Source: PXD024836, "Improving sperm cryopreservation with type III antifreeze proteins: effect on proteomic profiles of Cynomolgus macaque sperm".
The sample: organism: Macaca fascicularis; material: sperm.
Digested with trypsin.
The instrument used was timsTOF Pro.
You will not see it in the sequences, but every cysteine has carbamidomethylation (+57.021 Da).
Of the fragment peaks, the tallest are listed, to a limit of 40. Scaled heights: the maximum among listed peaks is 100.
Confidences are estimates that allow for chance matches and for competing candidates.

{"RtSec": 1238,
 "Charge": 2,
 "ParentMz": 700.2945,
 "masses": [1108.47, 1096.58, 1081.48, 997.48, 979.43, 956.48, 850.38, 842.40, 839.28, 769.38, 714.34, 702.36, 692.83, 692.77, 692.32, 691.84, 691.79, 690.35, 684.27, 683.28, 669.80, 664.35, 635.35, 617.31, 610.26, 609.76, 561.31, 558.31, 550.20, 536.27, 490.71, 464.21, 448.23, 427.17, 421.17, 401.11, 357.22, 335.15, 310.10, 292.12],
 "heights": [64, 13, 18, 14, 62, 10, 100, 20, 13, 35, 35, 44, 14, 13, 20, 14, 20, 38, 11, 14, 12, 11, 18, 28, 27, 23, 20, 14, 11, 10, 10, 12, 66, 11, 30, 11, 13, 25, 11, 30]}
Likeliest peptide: YQEECEILCR (confident)
Modified residues: only the fixed ones; Chemical formula: C57H90N16O21S2; Intensity explained: 55%; Bonds covered: 7 of 9; Observed mass: 1398.574 Da; Order not shown by the fragments: Y1-Q2, C9-R10
Labelled peaks: {"292.12": "b2", "335.15": "y2", "421.17": "b3", "448.23": "y3", "550.20": "b4", "561.31": "y4", "609.76": "y9-H2O 2+", "610.26": "y9-NH3 2+", "690.35": "y5", "691.79": "precursor-NH3 2+", "839.28": "b6", "850.38": "y6", "979.43": "y7", "1108.47": "y8"}